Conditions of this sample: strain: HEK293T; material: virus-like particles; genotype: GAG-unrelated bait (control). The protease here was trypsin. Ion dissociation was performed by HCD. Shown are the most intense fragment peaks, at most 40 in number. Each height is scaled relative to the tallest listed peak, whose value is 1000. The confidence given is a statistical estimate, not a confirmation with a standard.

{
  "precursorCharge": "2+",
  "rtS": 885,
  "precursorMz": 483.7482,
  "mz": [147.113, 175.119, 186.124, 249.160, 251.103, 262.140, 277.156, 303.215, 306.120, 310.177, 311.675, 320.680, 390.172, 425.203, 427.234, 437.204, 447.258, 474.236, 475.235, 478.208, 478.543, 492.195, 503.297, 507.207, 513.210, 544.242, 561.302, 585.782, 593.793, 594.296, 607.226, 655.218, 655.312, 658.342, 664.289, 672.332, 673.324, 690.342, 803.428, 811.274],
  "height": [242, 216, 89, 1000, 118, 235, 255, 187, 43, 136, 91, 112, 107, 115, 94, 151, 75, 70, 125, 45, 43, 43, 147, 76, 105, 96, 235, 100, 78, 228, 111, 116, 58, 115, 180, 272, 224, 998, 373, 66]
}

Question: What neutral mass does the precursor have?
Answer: In daltons, 965.482, from (m/z − 1.00728) × 2.

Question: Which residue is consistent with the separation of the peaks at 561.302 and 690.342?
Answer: The residue matching the gap of 129.040 is glutamate (E), residue mass 129.043.

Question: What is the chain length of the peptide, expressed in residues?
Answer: Residues: 8.

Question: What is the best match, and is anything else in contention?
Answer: YLENGKDK
Est. probability: 0.99

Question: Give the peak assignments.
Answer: 147.113 -> y1, 186.124 -> internal GK, 249.160 -> a2, 262.140 -> y2, 277.156 -> b2, 447.258 -> y4, 475.235 -> prec-NH3++, 561.302 -> y5, 672.332 -> y6-H2O, 690.342 -> y6, 803.428 -> y7